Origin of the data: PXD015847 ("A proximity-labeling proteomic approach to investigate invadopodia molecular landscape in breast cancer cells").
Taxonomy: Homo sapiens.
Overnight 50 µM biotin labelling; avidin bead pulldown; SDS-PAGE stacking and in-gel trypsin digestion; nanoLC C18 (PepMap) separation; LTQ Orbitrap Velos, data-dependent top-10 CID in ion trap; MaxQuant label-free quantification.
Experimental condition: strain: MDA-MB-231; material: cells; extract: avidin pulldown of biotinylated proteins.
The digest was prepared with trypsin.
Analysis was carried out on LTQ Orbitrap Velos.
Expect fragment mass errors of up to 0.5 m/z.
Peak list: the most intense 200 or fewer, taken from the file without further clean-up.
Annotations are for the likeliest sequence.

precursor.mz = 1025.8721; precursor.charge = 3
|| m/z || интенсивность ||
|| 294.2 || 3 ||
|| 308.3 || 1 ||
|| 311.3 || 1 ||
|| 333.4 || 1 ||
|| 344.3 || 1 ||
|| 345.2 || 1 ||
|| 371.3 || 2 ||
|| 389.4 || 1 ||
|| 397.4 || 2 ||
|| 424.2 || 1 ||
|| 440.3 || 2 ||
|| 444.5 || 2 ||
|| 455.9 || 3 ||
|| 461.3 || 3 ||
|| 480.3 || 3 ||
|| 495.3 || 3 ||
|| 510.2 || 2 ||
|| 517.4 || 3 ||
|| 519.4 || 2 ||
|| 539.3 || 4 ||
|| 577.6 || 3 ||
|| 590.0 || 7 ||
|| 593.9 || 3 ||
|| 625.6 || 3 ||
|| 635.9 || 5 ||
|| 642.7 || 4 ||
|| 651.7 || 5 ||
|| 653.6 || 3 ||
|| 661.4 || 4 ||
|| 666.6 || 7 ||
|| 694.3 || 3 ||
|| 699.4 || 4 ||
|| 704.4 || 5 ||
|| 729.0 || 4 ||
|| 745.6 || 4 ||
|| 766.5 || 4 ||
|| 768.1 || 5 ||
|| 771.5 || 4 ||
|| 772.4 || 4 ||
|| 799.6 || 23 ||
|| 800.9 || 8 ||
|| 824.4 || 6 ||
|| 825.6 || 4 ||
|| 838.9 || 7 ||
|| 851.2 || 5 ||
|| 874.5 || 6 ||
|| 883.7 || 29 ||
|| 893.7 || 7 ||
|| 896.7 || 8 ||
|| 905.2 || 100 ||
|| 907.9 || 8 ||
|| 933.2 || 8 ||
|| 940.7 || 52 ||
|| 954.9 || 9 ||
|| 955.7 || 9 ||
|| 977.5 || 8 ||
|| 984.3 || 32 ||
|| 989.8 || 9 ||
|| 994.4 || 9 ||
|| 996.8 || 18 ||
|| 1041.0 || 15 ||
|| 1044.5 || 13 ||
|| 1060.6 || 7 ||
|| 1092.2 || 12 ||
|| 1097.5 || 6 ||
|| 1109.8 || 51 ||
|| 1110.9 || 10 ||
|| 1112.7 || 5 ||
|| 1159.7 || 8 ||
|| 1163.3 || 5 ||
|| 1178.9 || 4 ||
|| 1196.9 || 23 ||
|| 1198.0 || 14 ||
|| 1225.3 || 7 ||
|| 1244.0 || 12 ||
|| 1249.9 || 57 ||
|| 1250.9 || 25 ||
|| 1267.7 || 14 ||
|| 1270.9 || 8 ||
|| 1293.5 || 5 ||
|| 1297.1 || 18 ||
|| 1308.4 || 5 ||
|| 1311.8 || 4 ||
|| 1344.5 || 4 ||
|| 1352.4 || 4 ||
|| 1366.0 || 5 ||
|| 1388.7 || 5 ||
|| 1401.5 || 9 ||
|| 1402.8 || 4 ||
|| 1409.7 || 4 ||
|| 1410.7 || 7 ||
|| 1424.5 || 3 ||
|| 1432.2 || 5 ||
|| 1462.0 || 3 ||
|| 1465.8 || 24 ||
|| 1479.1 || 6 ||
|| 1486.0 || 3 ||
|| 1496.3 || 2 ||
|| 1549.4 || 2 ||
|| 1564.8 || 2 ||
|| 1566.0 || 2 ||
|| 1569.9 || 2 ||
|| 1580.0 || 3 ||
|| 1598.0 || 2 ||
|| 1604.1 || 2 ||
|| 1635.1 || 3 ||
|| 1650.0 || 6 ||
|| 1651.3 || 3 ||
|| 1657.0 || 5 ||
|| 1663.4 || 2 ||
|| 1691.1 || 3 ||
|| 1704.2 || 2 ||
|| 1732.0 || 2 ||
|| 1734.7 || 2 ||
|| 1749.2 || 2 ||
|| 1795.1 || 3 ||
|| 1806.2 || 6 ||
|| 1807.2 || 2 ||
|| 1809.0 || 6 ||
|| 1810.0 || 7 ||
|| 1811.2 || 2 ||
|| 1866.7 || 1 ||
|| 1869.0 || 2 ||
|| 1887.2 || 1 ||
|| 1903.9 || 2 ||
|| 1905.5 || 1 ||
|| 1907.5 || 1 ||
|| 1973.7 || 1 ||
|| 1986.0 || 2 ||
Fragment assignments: y3 at 461.3, y5 at 661.4, y8 at 989.8, y9 at 1060.6, y11 at 1270.9, y14 at 1598.0, y14 2+ at 799.6, y16 at 1809.0, y16 2+ at 905.2, y17 2+ at 940.7, y18 2+ at 984.3, y19 2+ at 1041.0, y24 2+ at 1297.1, b3 at 371.3, b8 at 883.7, b9 at 996.8, b10 at 1109.8, b12 at 1267.7, b14 at 1479.1, b16 at 1691.1, b17 at 1806.2, b20 2+ at 1044.5, b24 2+ at 1244.0, b25 2+ at 1308.4, b6-H2O at 666.6, b11-H2O at 1178.9, b12-H2O at 1249.9, b21-H2O 2+ at 1092.2, b11 or y22 2+ at 1196.9, b10 iso1 at 1110.9, b12-H2O iso1 at 1250.9, b17 iso1 at 1807.2, y16 iso1 at 1810.0
ID: (+57.02)-TVLLSIQALLSAPNPDDPLANDVAEQWK
Estimated probability: 70%
Neutral mass: 3074.594 Da